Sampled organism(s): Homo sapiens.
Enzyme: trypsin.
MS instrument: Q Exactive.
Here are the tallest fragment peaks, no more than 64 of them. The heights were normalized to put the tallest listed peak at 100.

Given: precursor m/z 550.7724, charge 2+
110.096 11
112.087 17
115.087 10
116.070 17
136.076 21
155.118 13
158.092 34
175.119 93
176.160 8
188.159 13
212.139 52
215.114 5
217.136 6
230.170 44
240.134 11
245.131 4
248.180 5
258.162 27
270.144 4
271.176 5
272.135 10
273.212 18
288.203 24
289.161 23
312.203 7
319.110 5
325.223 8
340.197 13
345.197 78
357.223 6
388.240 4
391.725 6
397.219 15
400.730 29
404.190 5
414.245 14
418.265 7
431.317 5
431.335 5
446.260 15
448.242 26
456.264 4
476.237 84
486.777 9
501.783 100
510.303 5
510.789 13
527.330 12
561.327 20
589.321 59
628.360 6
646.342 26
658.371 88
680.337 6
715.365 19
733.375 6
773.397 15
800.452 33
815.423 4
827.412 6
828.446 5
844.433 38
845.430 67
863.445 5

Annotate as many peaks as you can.
175.119 is y1, 288.203 is y2, 345.197 is b1, 476.237 is b2, 589.321 is b3, 646.342 is b4, 158.092 is y1-17, 271.176 is y2-17, 357.223 is y3-98, 414.245 is y4-98, 527.330 is y5-98, 658.371 is y6-98, 715.365 is b5-98, 828.446 is b6-98, 448.242 is a2, 561.327 is a3, 501.783 is prec-98^2+, 217.136 is int. ML-28, 245.131 is int. ML, 112.087 is imm R-17, 230.170 is tag ion

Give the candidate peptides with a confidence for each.
[TMT6plex]-DMLGS[Phospho]LR
Confidence in the match: 99%

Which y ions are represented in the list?
y1 and y2.